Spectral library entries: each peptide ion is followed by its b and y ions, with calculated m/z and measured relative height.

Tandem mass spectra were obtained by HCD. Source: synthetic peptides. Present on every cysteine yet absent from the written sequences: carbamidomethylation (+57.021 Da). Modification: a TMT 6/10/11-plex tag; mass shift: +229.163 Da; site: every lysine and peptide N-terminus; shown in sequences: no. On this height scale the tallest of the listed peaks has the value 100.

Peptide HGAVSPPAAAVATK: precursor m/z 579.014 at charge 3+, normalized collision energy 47
[184.118:7] [b1^2],[212.629:14] [b2^2],[248.147:16] [b3^2],[297.682:5] [b4^2]
[341.198:24] [b5^2],[367.229:34] [b1],[376.276:52] [y1],[389.724:61] [b6^2]
[424.251:41] [b2],[438.250:7] [b7^2],[473.769:6] [b8^2],[477.323:56] [y2]
[479.300:1] [y8^2],[495.288:100] [b3],[509.288:1] [b9^2],[548.361:66] [y3]
[594.356:44] [b4],[647.429:16] [y4],[680.383:1] [b13^2],[681.388:45] [b5]
[718.466:7] [y5],[789.503:3] [y6],[860.540:2] [y7],[946.531:2] [b8]
[957.593:1] [y8]

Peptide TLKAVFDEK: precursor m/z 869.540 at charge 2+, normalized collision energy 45
[331.218:96] [b1],[376.276:55] [y1],[436.802:4] [b4^2],[444.302:54] [b2]
[505.318:85] [y2],[617.384:4] [b7^2],[620.345:18] [y3],[647.892:3] [y7^2]
[767.414:22] [y4],[801.560:100] [b3],[866.482:14] [y5],[872.597:61] [b4]
[937.519:17] [y6],[971.665:21] [b5],[1118.734:6] [b6],[1233.761:22] [b7]
[1294.777:4] [y7]

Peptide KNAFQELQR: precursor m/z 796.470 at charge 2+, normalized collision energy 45
[175.119:100] [y1],[303.178:18] [y2],[416.262:45] [y3],[460.292:42] [b4^2]
[524.321:62] [b5^2],[587.428:26] [b1],[588.843:42] [b6^2],[645.385:5] [b7^2]
[673.363:10] [y5],[701.471:32] [b2],[709.414:3] [b8^2],[772.508:23] [b3]
[820.431:10] [y6],[919.577:21] [b4],[1005.511:16] [y8],[1047.635:19] [b5]
[1176.678:14] [b6],[1289.762:2] [b7]

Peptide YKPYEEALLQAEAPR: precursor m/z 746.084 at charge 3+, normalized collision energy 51
[172.108:10] [y3^2],[175.119:86] [y1],[272.172:49] [y2],[343.209:57] [y3]
[375.749:32] [b2^2],[393.234:66] [b1],[424.276:4] [b3^2],[472.251:9] [y4]
[505.807:26] [b4^2],[543.289:18] [y5],[570.329:66] [b5^2],[634.850:100] [b6^2]
[670.369:42] [b7^2],[671.347:17] [y6],[726.911:6] [b8^2],[750.491:19] [b2]
[783.453:3] [b9^2],[784.431:12] [y7],[897.515:5] [y8],[968.552:9] [y9]
[1010.608:3] [b4],[1097.595:4] [y10],[1139.650:5] [b5],[1226.638:3] [y11]
[1268.693:5] [b6],[1339.730:3] [b7],[1389.701:1] [y12],[1486.754:4] [y13]

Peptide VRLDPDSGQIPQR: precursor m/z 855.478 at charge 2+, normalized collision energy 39
[175.119:28] [y1],[303.178:2] [y2],[329.239:12] [b1],[400.230:26] [y3]
[463.269:5] [b6^2],[485.340:13] [b2],[513.314:4] [y4],[535.296:2] [b8^2]
[598.424:5] [b3],[599.325:18] [b9^2],[641.373:2] [y5],[655.867:4] [b10^2]
[691.363:1] [y12^2],[698.394:5] [y6],[713.451:100] [b4],[768.423:4] [b12^2]
[785.426:62] [y7],[810.503:1] [b5],[900.453:1] [y8],[925.530:24] [b6]
[997.506:68] [y9],[1069.584:2] [b8],[1112.533:1] [y10],[1197.642:8] [b9]
[1225.617:2] [y11],[1310.727:2] [b10]

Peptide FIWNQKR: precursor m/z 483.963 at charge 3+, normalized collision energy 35
[175.119:59] [y1],[266.692:3] [y2^2],[330.721:3] [y3^2],[377.239:59] [b1]
[387.743:3] [y4^2],[480.782:20] [y5^2],[490.323:100] [b2],[532.377:2] [y2]
[537.325:29] [y6^2],[676.402:31] [b3],[774.478:10] [y4],[790.445:17] [b4]
[918.503:14] [b5],[960.558:10] [y5],[1073.642:5] [y6]

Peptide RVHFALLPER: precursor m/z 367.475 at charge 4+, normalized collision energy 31
[175.119:27] [y1],[201.111:17] [y3^2],[304.162:12] [y2],[311.703:13] [b3^2]
[385.237:32] [b4^2],[401.214:66] [y3],[420.756:100] [b5^2],[477.298:47] [b6^2]
[514.298:3] [y4],[533.840:1] [b7^2],[622.399:2] [b3],[769.467:1] [b4]
[840.504:5] [b5]

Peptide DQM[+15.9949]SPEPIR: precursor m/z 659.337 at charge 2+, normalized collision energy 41
[175.119:86] [y1],[288.203:13] [y2],[345.197:84] [b1],[385.256:100] [y3]
[473.256:32] [b2],[514.298:3] [y4],[611.351:54] [y5],[620.291:7] [b3]
[698.383:23] [y6],[707.323:13] [b4],[933.419:11] [b6],[973.477:3] [y8]

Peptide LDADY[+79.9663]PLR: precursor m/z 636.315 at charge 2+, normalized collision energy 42
[175.119:87] [y1],[288.203:4] [y2],[343.254:18] [b1],[385.256:21] [y3]
[458.281:44] [b2],[529.318:12] [b3],[628.285:64] [y4],[644.345:100] [b4]
[743.312:3] [y5],[814.349:23] [y6],[887.375:26] [b5],[929.376:7] [y7]
[984.428:3] [b6]

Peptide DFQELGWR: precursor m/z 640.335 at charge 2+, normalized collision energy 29
[175.119:100] [y1],[345.197:80] [b1],[361.198:7] [y2],[418.220:13] [y3]
[492.266:17] [b2],[531.304:88] [y4],[620.324:28] [b3],[660.346:9] [y5]
[749.367:70] [b4],[788.405:7] [y6],[862.451:27] [b5],[919.472:41] [b6]
[935.473:33] [y7],[1105.552:10] [b7]

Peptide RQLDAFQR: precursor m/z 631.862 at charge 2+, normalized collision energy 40
[175.119:68] [y1],[303.178:6] [y2],[371.724:36] [b4^2],[386.271:18] [b1]
[407.243:7] [b5^2],[450.246:4] [y3],[480.777:7] [b6^2],[514.330:4] [b2]
[521.283:100] [y4],[544.806:15] [b7^2],[627.414:5] [b3],[636.310:6] [y5]
[742.441:52] [b4],[749.394:5] [y6],[813.478:6] [b5],[877.453:13] [y7]
[960.546:6] [b6]